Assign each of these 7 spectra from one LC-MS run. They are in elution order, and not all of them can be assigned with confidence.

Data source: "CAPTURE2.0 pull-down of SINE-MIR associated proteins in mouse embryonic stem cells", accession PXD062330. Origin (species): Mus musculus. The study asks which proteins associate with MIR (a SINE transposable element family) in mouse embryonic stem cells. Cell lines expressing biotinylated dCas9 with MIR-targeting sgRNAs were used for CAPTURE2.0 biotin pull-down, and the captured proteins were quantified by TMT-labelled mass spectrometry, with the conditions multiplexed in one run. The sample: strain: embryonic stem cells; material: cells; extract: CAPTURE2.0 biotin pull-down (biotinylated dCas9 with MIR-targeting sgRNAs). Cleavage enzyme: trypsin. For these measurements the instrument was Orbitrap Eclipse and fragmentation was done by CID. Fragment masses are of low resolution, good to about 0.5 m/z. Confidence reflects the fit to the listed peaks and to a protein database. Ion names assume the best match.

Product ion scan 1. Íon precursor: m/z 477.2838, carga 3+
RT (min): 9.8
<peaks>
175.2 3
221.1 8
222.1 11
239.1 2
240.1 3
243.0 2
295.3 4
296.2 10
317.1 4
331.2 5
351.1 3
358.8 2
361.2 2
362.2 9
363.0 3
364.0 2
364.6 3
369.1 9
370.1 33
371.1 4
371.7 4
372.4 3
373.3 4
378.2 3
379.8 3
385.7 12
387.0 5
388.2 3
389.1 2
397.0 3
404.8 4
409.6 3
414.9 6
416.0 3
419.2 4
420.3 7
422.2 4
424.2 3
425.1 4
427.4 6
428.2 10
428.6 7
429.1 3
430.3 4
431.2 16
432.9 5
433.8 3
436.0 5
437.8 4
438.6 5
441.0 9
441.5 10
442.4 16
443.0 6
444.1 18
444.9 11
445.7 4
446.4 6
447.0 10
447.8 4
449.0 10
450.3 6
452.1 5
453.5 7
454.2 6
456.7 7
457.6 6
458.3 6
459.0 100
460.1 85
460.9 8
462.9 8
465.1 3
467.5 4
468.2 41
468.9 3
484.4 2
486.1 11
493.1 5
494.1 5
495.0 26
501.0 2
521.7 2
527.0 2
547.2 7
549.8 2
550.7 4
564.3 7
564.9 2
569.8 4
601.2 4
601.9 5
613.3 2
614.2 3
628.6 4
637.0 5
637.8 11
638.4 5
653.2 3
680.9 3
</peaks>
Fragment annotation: 175.2 (y1) | 370.1 (y6^2) | 442.4 (b2-H2O)
Rank 1: [TMT6plex]-TEETVVPLRR at M+1 [about even]

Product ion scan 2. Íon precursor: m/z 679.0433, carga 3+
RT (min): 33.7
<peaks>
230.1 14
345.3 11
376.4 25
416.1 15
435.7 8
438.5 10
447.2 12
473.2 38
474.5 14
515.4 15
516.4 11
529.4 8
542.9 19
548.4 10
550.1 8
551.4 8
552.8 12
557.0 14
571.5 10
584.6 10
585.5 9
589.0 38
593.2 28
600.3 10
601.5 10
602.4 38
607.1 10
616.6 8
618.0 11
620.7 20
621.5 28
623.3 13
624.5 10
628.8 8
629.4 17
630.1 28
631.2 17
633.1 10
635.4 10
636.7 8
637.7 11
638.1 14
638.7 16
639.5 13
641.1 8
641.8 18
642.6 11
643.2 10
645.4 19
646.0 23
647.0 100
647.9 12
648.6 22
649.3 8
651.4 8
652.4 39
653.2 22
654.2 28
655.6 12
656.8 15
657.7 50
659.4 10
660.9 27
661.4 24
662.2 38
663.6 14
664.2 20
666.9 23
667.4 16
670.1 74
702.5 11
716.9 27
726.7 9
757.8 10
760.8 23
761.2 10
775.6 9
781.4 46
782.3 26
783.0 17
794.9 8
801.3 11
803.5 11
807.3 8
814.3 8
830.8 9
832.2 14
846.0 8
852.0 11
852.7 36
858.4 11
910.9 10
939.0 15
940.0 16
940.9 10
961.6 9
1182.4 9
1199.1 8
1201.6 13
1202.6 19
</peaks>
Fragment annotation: 376.4 (y1) | 473.2 (y2) | 515.4 (b2) | 602.4 (y3) | 652.4 (b10^2) | 716.9 (b11^2) | 760.8 (y12^2) | 781.4 (b12^2) | 1202.6 (b9)
Rank 1: [TMT6plex]-EREVSVSSVTEEPK[TMT6plex] at M+1 [almost certain]

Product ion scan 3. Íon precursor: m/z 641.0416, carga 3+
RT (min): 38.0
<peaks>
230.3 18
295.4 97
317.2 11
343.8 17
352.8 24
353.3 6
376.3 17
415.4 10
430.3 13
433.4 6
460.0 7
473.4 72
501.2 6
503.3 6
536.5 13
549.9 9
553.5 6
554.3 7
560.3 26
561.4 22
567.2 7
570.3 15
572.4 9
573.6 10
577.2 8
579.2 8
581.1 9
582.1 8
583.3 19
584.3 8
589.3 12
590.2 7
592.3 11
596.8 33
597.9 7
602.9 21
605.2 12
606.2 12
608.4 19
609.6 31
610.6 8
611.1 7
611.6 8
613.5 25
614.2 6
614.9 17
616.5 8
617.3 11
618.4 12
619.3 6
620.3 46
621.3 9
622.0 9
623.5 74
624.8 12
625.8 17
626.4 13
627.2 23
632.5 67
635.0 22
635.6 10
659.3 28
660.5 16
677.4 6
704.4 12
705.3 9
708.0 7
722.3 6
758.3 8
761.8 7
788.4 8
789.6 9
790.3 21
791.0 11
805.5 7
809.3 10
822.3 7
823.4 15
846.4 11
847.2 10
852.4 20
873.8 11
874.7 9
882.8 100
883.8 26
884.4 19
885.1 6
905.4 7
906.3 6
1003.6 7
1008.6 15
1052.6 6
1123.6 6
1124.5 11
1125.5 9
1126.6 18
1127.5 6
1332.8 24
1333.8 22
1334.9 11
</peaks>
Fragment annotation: 295.4 (y3^2) | 352.8 (y4^2) | 460.0 (y6^2) | 473.4 (a3) | 554.3 (b4-H2O) | 572.4 (b4) | 589.3 (y3) | 609.6 (b11^2) | 635.0 (precursor-H2O^3) | 659.3 (b5) | 660.5 (b5 isotope) | 704.4 (y4) | 758.3 (b6) | 788.4 (y5-NH3) | 790.3 (y14^2) | 805.5 (y5) | 1003.6 (b9) | 1332.8 (b12) | 1333.8 (b12 isotope)
Rank 1: [TMT6plex]-LGTASVSGTITN[Deamidated]GK[TMT6plex]R [highly likely]
Error: -0.8 ppm

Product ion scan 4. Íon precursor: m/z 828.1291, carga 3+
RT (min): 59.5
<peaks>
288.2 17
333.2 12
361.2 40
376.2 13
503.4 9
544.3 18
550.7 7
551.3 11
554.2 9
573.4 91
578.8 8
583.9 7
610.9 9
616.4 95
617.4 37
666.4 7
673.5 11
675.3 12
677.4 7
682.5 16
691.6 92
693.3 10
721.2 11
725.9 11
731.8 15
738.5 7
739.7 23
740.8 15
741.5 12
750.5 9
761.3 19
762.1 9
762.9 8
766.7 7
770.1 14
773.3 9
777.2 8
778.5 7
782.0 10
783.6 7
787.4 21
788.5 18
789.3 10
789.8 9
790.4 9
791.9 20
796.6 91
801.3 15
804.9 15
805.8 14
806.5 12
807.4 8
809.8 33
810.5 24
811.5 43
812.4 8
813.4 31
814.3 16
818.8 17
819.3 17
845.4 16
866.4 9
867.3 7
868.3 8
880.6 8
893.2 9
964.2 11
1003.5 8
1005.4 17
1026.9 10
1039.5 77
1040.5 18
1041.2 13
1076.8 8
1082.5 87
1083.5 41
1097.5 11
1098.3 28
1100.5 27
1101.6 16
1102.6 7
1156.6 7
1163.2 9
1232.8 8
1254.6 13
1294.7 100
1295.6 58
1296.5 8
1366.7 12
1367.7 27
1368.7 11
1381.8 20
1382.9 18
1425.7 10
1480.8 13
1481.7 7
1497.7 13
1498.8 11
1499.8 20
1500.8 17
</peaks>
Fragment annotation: 288.2 (y2) | 333.2 (y5^2) | 551.3 (y10^2) | 691.6 (b9^2) | 750.5 (b2) | 809.8 (y16^2) | 866.4 (y17^2) | 880.6 (b13^2) | 1003.5 (y9) | 1097.5 (b17^2) | 1100.5 (y10) | 1101.6 (y10 isotope) | 1381.8 (b9) | 1382.9 (b9 isotope)
Rank 1: [TMT6plex]-K[TMT6plex]YIASSGSEPPALGYVDIR at M+1 [about even]

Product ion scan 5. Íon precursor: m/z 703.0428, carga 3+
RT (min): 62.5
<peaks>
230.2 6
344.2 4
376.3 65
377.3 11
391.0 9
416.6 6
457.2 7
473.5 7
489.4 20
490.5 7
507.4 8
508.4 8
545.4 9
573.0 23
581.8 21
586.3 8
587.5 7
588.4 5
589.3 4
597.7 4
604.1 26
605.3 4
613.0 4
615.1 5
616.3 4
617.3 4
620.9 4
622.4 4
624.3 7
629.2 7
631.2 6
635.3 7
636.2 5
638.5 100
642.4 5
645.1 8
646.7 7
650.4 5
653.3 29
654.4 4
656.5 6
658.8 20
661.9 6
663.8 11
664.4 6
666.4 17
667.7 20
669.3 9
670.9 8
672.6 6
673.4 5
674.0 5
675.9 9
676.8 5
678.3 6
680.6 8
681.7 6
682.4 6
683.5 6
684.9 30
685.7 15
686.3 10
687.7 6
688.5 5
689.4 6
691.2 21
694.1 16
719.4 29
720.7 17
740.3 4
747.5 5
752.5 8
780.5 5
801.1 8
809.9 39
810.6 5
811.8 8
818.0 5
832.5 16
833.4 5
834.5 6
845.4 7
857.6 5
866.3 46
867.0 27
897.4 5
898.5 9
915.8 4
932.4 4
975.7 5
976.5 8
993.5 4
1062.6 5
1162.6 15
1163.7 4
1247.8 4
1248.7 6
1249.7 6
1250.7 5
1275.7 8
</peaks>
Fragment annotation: 376.3 (y1) | 377.3 (y1 isotope) | 489.4 (y2) | 490.5 (y2 isotope) | 545.4 (b3) | 573.0 (b9-H2O^2) | 581.8 (b9^2) | 586.3 (y3-H2O) | 638.5 (b10^2) | 719.4 (y4) | 752.5 (b12^2) | 809.9 (b13^2) | 832.5 (y5) | 833.4 (y5 isotope) | 845.4 (b6) | 866.3 (b14^2) | 932.4 (b7) | 1162.6 (b9) | 1163.7 (b9 isotope) | 1275.7 (b10)
Rank 1: [TMT6plex]-SVEN[Deamidated]GQSTEILDDLK[TMT6plex] [highly likely]
Error: -1.5 ppm

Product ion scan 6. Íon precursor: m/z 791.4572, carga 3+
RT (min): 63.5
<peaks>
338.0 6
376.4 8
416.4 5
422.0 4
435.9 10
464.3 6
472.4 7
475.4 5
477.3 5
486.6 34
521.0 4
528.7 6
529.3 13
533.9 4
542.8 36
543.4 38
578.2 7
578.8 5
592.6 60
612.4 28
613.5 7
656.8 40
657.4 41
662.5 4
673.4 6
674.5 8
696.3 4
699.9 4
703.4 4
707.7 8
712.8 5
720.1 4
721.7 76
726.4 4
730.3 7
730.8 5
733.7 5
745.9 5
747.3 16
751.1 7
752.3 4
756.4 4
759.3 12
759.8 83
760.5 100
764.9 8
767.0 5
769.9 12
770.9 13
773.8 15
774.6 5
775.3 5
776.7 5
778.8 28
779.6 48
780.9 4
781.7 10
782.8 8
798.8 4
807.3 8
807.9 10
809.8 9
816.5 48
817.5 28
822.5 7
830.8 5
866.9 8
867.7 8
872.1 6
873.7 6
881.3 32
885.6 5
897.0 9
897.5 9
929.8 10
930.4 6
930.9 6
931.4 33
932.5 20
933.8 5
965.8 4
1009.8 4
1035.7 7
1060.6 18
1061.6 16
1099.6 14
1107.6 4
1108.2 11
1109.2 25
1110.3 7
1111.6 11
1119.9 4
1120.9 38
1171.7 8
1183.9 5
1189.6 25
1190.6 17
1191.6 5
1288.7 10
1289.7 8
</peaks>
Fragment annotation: 416.4 (y3) | 435.9 (b4^2) | 486.6 (b5^2) | 542.8 (b6^2) | 592.6 (b7^2) | 612.4 (y5) | 613.5 (y5 isotope) | 656.8 (b8^2) | 674.5 (b2) | 721.7 (b9^2) | 769.9 (b10-H2O^2) | 807.9 (b11^2) | 816.5 (y7) | 817.5 (y7 isotope) | 881.3 (b12^2) | 929.8 (b13^2) | 931.4 (y8) | 932.5 (y8 isotope) | 1035.7 (b15^2) | 1060.6 (y9) | 1099.6 (b16^2) | 1183.9 (b7) | 1189.6 (y10) | 1190.6 (y10 isotope) | 1288.7 (y11) | 1289.7 (y11 isotope)
Rank 1: [TMT6plex]-SK[TMT6plex]PVTIVEEN[Deamidated]GFPVLQR [almost certain]
Error: -0.8 ppm

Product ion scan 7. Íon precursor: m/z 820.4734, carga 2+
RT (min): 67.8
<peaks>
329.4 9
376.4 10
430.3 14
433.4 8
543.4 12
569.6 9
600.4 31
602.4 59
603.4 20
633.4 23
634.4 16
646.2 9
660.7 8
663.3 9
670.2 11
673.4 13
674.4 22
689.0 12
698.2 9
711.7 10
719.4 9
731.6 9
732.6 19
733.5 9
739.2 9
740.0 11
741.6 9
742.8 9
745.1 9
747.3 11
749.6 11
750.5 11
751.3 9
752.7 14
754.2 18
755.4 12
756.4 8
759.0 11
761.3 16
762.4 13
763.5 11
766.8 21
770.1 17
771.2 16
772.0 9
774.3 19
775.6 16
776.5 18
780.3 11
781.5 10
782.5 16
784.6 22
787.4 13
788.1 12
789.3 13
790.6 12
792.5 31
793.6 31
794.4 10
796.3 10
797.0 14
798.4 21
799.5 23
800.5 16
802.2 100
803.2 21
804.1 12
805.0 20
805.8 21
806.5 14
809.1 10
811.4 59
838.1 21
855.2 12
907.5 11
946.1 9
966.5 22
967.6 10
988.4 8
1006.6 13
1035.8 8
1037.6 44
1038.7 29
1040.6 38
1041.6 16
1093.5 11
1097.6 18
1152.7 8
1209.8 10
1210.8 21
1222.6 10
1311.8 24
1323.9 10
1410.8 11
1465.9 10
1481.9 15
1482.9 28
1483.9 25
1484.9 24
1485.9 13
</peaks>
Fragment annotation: 376.4 (y1) | 430.3 (b2) | 433.4 (y2) | 602.4 (b4) | 603.4 (b4 isotope) | 633.4 (y4) | 673.4 (b5) | 732.6 (y5) | 733.5 (y5 isotope) | 811.4 (precursor-H2O^2) | 907.5 (b7) | 966.5 (y7) | 967.6 (y7 isotope) | 1006.6 (b8) | 1037.6 (y8) | 1038.7 (y8 isotope) | 1093.5 (b9) | 1152.7 (y9) | 1209.8 (y10)
Rank 1: [TMT6plex]-SLGDAFSVSLGK[TMT6plex] at M+1 [almost certain]